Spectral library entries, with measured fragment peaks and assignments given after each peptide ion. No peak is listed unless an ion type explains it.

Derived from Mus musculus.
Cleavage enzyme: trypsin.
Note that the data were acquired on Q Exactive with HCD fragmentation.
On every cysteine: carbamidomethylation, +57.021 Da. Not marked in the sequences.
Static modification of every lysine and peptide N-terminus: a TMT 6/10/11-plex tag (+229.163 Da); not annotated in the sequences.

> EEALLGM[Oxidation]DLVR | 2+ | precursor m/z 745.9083
peak 112.087 42 [R-NH3 immonium]
peak 158.092 103 [y1-NH3]
peak 175.119 589 [y1]
peak 230.170 346 [intact tag]
peak 257.161 88 [y2-NH3]
peak 331.218 168 [a1]
peak 359.213 264 [b1]
peak 387.271 606 [y3]
peak 460.260 128 [a2]
peak 488.256 297 [b2]
peak 502.298 75 [y4]
peak 531.297 42 [a3]
peak 559.293 374 [b3]
peak 642.357 88 [y6-CH4SO]
peak 644.383 67 [a4]
peak 672.376 511 [b4]
peak 713.909 1000 [precursor-CH4SO²⁺]
peak 755.440 62 [y7-CH4SO]
peak 785.460 250 [b5]
peak 842.482 113 [b6]
peak 868.525 68 [y8-CH4SO]
peak 925.521 48 [b7-CH4SO]
peak 939.562 140 [y9-CH4SO]
peak 1040.547 281 [b8-CH4SO]
peak 1068.606 86 [y10-CH4SO]
peak 1153.630 51 [b9-CH4SO]
Certainty: very strong

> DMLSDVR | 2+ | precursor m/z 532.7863
peak 112.087 31 [R-NH3 immonium]
peak 157.108 24 [y1-H2O]
peak 158.092 89 [y1-NH3]
peak 175.119 380 [y1]
peak 230.170 127 [intact tag]
peak 256.177 19 [y2-H2O]
peak 257.161 95 [y2-NH3]
peak 274.187 1000 [y2]
peak 317.202 26 [a1]
peak 345.197 200 [b1]
peak 448.243 48 [a2]
peak 476.238 143 [b2]
peak 561.326 36 [a3]
peak 589.322 98 [b3]
peak 648.359 13 [a4]
peak 658.343 24 [b4-H2O]
peak 676.354 49 [b4]
peak 720.368 33 [y6]
peak 773.369 23 [b5-H2O]
peak 791.380 246 [b5]
Certainty: very strong